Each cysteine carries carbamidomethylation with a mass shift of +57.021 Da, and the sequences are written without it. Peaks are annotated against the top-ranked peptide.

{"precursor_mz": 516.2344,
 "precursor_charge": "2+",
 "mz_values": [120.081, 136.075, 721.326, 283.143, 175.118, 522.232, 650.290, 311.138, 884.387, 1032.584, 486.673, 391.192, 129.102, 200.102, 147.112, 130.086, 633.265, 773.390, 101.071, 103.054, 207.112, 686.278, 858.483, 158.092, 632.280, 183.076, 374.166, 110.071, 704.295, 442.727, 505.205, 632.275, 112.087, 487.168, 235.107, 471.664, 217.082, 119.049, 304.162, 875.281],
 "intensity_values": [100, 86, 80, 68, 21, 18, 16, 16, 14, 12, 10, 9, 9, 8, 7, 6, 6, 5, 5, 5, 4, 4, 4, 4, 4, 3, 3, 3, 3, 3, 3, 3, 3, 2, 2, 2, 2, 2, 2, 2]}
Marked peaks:
175.118 → y1 +R
304.162 → y2 +E
391.192 → y3 +S
522.232 → y4 +M
650.290 → y5 +Q
721.326 → y6 +A
884.387 → y7 +Y
311.138 → b2 +FY
158.092 → y1-NH3
374.166 → y3-NH3
505.205 → y4-NH3
632.280 → y5-H2O
633.265 → y5-NH3
704.295 → y6-NH3
283.143 → a2
200.102 → int. AQ
207.112 → int. YA-CO
217.082 → int. SE
235.107 → int. YA
101.071 → imm. Q
112.087 → imm. R-NH3
120.081 → imm. F
136.075 → imm. Y
Candidate sequences:
1) FYAQMSER	confident
Modified residues: none | Formula: C45H66N12O14S | Theoretical neutral mass: 1030.4542 Da | Error: +0.0 ppm | Intensity explained: 85% | Bond coverage: 7 of 7 | Neutral mass: 1030.454 Da | Order not shown by the fragments: none

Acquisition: The proteins underwent trypsin digestion. Acquisition was done on Q Exactive. Note that fragments of known charge are reported as if singly charged.